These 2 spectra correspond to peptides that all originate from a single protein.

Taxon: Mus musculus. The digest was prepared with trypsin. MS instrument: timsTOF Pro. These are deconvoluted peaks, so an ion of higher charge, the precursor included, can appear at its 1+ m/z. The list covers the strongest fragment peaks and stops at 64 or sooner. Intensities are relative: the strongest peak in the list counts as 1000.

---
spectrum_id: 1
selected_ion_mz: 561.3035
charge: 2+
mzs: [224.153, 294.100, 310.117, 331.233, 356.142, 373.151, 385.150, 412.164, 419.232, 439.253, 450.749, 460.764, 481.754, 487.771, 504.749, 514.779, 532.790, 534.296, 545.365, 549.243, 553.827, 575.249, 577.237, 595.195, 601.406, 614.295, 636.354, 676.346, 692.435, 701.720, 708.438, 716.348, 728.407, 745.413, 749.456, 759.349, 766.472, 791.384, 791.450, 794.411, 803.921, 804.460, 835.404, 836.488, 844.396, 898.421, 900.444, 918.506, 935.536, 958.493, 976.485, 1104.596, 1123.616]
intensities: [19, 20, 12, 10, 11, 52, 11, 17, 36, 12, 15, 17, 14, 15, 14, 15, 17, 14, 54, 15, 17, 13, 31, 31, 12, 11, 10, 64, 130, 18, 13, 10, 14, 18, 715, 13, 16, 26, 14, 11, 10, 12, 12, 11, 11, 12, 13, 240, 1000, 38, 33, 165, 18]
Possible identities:
1. GEWGFK(hib)ALK (90%)
Annotated peaks: 331.233 y3+; 373.151 b3+; 412.164 b4-H2O+; 419.232 GFK(hib) internal; 532.790 y8++; 545.365 y4+; 549.243 a5+; 577.237 b5+; 692.435 y5+; 749.456 y6+; 844.396 b7-H2O+; 918.506 y7-NH3+; 935.536 y7+

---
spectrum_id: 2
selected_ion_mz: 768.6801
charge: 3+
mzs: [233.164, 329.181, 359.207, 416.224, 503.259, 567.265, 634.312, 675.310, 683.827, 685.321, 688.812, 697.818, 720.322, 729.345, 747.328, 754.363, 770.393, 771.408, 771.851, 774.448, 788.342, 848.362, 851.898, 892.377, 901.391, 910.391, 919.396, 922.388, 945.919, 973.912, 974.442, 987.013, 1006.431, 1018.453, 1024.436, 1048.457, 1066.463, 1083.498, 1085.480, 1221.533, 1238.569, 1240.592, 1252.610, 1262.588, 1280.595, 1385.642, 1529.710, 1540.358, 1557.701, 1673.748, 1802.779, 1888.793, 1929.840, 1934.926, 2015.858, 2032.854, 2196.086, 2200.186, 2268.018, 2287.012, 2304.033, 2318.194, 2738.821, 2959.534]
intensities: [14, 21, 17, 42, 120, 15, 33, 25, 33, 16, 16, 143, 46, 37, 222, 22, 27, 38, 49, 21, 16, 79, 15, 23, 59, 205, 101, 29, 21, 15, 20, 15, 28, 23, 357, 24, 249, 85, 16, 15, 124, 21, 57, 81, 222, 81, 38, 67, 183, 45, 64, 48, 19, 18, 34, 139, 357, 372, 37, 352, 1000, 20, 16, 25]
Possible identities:
1. AHTDFFEAFK(hib)NYDESGSPR (90%)
Annotated peaks: 329.181 K(hib)N internal; 359.207 y3+; 416.224 y4+; 503.259 y5+; 688.812 b11-H2O++; 697.818 b11++; 720.322 y12-NH3++; 747.328 y7+; 848.362 b7+; 892.377 y8-H2O+; 901.391 b14++; 910.391 y8+; 919.396 b8+; 1006.431 y9-H2O+; 1024.436 y9+; 1048.457 y17++; 1066.463 b9+; 1221.533 y10-NH3+; 1238.569 y10+; 1262.588 b10-H2O+; 1280.595 b10+; 1385.642 y11+; 1529.710 a12+; 1557.701 b12+; 1888.793 b15+; 2032.854 b17+; 2304.033 precursor+

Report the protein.
COP9 signalosome complex subunit 2 (Cops2, P61202).

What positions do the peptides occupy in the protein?
GEWGFKALK (65-73), AHTDFFEAFKNYDESGSPR (254-272).

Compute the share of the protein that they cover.
6% (28 of 443 residues).